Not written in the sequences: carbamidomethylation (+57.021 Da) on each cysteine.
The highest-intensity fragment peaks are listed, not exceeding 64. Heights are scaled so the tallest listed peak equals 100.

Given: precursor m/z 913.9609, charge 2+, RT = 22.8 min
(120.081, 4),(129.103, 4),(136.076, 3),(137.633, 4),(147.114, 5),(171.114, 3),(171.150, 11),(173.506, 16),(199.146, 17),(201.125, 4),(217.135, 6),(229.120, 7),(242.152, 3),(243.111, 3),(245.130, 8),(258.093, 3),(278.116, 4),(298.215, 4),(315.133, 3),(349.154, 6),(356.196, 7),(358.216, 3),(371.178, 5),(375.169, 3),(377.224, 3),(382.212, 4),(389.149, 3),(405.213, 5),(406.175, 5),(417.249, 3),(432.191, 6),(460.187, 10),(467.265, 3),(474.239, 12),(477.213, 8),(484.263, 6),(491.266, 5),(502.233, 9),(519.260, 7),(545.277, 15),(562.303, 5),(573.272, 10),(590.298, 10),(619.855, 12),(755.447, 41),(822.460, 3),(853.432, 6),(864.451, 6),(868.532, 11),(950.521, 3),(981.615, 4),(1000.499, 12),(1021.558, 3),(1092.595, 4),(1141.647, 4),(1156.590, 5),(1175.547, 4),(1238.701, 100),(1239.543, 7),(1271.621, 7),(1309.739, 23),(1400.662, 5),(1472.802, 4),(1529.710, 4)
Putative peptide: VVVEEN(deam)GVFSNQFMVK (99%)
Formula: C82H127N19O26S
Error: +8.3 ppm
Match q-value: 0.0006
Protein match: Histidine biosynthesis trifunctional protein (HIS4, P00815)
Protein positions: 101-116
Protein's organism: Saccharomyces cerevisiae
Observed mass: 1825.907 Da
Order not shown by the fragments: G7-V8, S10-F13, M14-V15
Explained peaks: 199.146 -> b2, 1000.499 -> y8, 171.150 -> a2, 1271.621 -> y11, 853.432 -> y7, 1156.590 -> y10, 1400.662 -> y12, 147.114 -> y1, 1529.710 -> y13, 298.215 -> b3, 129.103 -> y1-H2O, 120.081 -> Imm-F, 377.224 -> y3

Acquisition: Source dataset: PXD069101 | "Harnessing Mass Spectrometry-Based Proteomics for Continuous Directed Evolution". Sample organism: Saccharomyces cerevisiae. Recorded for this sample: method: nano C18 LC, Orbitrap Fusion DDA, label-free. Proteolytic enzyme: trypsin. Ions fragmented via HCD.